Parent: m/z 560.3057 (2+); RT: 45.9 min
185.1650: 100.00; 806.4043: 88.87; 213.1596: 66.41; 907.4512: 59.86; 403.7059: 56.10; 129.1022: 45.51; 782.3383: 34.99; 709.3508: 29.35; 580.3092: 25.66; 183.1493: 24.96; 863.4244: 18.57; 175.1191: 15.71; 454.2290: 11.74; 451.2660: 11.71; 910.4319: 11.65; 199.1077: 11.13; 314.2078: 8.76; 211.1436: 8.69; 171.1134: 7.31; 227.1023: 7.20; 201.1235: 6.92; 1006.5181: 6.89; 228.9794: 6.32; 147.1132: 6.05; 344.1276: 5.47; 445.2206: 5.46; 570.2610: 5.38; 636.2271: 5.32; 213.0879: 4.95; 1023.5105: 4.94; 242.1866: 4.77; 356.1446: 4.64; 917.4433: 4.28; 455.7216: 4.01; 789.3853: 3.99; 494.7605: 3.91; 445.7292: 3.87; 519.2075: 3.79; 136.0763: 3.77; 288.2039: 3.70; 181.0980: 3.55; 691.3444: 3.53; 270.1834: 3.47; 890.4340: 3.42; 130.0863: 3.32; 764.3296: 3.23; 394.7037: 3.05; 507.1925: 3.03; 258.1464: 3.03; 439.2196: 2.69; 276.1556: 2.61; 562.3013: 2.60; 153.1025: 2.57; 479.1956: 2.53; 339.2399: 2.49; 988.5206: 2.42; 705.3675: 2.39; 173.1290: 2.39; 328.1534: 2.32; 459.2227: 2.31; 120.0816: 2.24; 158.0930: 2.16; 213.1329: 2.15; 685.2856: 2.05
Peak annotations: 175.1191 (y1 +R), 288.2039 (y2 +L), 451.2660 (y3 +Y), 580.3092 (y4 +E), 709.3508 (y5 +E), 806.4043 (y6 +P), 403.7059 (y6++), 907.4512 (y7 +T), 454.2290 (y7++), 1006.5181 (y8 +V), 213.1596 (b2 +LV), 314.2078 (b3 +T), 158.0930 (y1-NH3), 562.3013 (y4-H2O), 691.3444 (y5-H2O), 789.3853 (y6-NH3), 394.7037 (y6-H2O++), 445.2206 (y7-H2O++), 494.7605 (y8-H2O++), 185.1650 (a2), 171.1134 (TP-CO internal), 173.1290 (VT-CO internal), 181.0980 (TP-H2O internal), 199.1077 (TP internal), 201.1235 (VT internal), 227.1023 (PE internal), 356.1446 (PEE internal), 519.2075 (PEEY internal), 136.0763 (imm Y)
Putative IDs:
- LVTPEEYLR (firm, 99%)
Modifications: none
Theoretical neutral mass: 1118.5972 Da
Matched intensity: 69%
Backbone bonds with an ion: 8 of 8
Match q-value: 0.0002

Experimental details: The proteins were cleaved with trypsin. How were the spectra acquired? On Orbitrap Exploris 480, using HCD.